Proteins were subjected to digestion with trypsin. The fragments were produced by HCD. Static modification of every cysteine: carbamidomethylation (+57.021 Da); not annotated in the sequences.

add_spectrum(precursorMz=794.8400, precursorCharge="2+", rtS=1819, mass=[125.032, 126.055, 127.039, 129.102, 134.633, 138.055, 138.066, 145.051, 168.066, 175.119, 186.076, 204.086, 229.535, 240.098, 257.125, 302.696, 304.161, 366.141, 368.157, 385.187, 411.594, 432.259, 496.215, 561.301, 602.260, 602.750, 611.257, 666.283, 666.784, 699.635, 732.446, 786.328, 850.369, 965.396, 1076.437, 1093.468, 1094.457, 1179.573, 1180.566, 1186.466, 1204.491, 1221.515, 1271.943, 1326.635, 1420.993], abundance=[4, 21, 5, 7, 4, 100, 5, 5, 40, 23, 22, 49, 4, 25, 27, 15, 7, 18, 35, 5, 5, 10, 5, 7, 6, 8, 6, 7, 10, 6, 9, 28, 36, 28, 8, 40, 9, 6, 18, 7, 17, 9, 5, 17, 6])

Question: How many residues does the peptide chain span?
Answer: 12 residues long.

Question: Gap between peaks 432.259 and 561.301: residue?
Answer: Peak-to-peak difference 129.042; matches glutamate (E), residue mass 129.043.

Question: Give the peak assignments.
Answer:
1093.47 → y8
850.37 → y6
368.16 → b3
965.40 → y7
786.33 → prec-NH3 2+
257.13 → int(QQ)
240.10 → b2
175.12 → y1
1204.49 → y9-NH3
432.26 → y3
666.78 → y10-NH3 2+
1221.52 → y9
1076.44 → y8-NH3
602.75 → y9-NH3 2+
561.30 → y4
666.28 → y10-H2O 2+
304.16 → y2
611.26 → y9 2+
602.26 → y9-H2O 2+
496.22 → b4

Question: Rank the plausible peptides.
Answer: (-17.03)-QQQQQDCEEKER
ID confidence: 99%

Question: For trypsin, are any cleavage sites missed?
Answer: The enzyme failed to cut after K10, giving a count of 1.

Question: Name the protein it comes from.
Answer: Rab GTPase-binding effector protein 2 (RABEP2, Q9H5N1), residues 109 to 120.

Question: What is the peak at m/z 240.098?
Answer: The signal at m/z 240.098 corresponds to b2, namely the first 2 residues (QQ), charge 1+.

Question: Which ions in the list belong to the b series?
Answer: b2, b3 and b4.